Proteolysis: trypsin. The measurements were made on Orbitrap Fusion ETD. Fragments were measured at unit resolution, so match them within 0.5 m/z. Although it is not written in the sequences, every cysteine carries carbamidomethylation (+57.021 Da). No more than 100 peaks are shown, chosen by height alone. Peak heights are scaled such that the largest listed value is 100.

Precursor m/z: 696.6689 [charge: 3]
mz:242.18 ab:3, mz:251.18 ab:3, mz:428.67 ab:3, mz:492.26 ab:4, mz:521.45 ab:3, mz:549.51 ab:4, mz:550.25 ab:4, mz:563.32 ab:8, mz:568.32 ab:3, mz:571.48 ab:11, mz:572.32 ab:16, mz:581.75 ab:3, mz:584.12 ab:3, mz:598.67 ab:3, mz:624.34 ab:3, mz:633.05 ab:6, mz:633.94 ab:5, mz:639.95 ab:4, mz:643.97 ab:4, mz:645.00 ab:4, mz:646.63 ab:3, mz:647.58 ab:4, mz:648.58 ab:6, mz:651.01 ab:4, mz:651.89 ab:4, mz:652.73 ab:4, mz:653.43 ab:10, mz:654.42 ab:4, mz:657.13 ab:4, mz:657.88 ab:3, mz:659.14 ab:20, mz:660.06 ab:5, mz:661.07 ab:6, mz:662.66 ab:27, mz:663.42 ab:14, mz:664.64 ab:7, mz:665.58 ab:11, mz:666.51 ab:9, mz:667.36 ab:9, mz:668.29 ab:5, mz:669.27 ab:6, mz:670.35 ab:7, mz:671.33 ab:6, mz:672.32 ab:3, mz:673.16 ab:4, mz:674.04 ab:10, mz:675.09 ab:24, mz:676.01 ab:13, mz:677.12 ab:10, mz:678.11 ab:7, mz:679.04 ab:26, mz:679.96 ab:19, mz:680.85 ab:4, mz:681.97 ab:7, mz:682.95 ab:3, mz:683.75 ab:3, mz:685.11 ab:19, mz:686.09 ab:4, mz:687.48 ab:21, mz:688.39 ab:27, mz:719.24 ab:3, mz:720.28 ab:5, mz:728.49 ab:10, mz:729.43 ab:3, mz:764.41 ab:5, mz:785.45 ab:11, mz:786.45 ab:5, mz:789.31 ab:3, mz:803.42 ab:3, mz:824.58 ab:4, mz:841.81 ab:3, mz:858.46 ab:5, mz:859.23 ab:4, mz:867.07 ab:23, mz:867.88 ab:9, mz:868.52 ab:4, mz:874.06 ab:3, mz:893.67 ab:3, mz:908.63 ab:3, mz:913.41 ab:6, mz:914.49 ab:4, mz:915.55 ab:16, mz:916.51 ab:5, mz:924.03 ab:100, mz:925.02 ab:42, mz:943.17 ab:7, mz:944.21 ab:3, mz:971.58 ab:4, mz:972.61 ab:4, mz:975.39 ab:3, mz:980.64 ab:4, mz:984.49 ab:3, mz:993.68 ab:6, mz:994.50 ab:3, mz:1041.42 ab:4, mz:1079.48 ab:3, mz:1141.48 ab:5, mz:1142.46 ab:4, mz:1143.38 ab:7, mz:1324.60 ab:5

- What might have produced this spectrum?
  LKNYNMPWGAGHNQCLGK (confident, 99%)

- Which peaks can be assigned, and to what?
  924.03 is y16++, 662.66 is y12++, 867.07 is y15++, 659.14 is y17+++, 685.11 is b12++, 785.45 is y14++, 728.49 is y13++, 913.41 is y8+, 1324.60 is y12+, 764.41 is b6+, 1041.42 is y10+, 521.45 is y10++, 242.18 is b2+, 984.49 is y9+

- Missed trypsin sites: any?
  1 left uncut: after K2.

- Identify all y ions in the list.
  y8, y9, y10, y12, y13, y14, y15, y16 and y17.